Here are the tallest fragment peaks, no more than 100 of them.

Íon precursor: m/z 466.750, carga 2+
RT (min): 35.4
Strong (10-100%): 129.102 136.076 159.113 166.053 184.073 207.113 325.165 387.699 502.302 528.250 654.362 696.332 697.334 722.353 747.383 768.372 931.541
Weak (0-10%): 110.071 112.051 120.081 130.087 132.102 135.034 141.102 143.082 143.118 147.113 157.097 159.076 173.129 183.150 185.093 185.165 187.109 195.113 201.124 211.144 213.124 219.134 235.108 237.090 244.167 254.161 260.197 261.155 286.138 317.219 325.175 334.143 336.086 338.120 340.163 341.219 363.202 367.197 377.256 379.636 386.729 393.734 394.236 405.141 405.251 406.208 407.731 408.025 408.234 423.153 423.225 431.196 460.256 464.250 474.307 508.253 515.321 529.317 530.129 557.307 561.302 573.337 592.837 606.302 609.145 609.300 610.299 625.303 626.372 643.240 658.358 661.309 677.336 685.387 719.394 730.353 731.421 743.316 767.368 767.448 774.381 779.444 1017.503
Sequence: IPPPPPPAM[+15.9949], fair, 70% or LPPPPPPAM[+15.9949], speculative, 15%
Mass alone cannot separate the I and L versions.
Measured neutral mass: 931.485 Da
Annotated peaks, taking the likeliest candidate: y1 at 166.053, a2 at 183.150, b2 at 211.144, y2 at 237.090, y3 at 334.143, y4-64 at 367.197, a4 at 377.256, b4 at 405.251, y4 at 431.196, y5-64 at 464.250, a5 at 474.307, b5 at 502.302, y5 at 528.250, y6-64 at 561.302, y6 at 625.303, y7-64 at 658.358, y7 at 722.353, b8 at 767.448

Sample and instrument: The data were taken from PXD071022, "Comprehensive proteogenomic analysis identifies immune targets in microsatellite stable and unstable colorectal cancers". The sample was obtained from Homo sapiens. Sample details: material: primary tumor tissue (colon); clinical group: gastrointestinal stromal tumor; extract: HLA class I peptides (W6/32 immunoprecipitation). Digestion enzyme: none used. Mass spectrometer used: Orbitrap Ascend.